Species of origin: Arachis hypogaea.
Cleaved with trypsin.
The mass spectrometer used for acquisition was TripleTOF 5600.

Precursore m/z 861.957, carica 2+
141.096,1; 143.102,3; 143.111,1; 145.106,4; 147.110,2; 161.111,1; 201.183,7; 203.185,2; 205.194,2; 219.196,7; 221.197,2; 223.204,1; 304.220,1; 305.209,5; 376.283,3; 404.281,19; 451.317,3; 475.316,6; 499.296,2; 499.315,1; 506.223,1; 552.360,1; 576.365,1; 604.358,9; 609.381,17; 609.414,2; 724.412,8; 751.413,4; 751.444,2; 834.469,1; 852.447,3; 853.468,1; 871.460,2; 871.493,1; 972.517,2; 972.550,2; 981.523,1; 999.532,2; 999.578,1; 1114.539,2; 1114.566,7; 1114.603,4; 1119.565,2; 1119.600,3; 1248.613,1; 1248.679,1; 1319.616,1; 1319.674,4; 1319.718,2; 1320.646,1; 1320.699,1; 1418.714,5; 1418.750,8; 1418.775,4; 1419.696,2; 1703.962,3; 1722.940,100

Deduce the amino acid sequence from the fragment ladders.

Precursor: m/z 861.957; charge: 2+; neutral mass: 1721.899 Da.

Start at 19.018 (water plus a proton) and follow the y series from the C-terminus:
y1 451.317: +432.299 = K(+304.21)
y2 552.360: +101.043 = T
y3 609.381: +57.021 = G
y4 724.412: +115.031 = a mass that would fit D
y5 871.493: +147.081 = F
y7 1119.600: +248.107 = a gap that could be F + T
y9 1319.674: +200.074 = a gap that could be A + E
Step from the final y ion to the whole peptide (MH+): 403.23 = V with the terminal +304.21

b series, read from the N-terminus, starting from a proton (1.007):
b1 404.281: +403.274 = V with the terminal +304.21
b2 475.316: +71.035 = A
b3 604.358: +129.042 = E
b4 751.444: +147.086 = F

Joining the ladders at b 751.444 and y 871.493: 100.98 = T

So far the sequence reads (+304.21)-VAEFTF{115.031}GTK(+304.21), with masses in place of the unread parts.

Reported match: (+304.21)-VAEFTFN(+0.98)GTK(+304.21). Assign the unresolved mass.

N(+0.98) weighs 115.027, for the gap of 115.031.
The whole peptide comes to 1721.945 Da, against 1721.899 measured.

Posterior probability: 0.99
Fragment assignments: 1722.94 prec, 404.28 b1, 609.38 y3, 604.36 b3, 724.41 y4, 1114.57 b7, 475.32 b2, 305.21 tag ion, 1319.67 y9, 451.32 y1, 376.28 a1, 852.45 b5, 1119.60 y7, 751.44 b4, 999.53 b6, 972.52 y6, 853.47 prec-NH3^2, 1320.70 y9 M+1, 834.47 b5-H2O, 871.49 y5, 552.36 y2, 981.52 b6-H2O, 576.37 a3, 1248.61 y8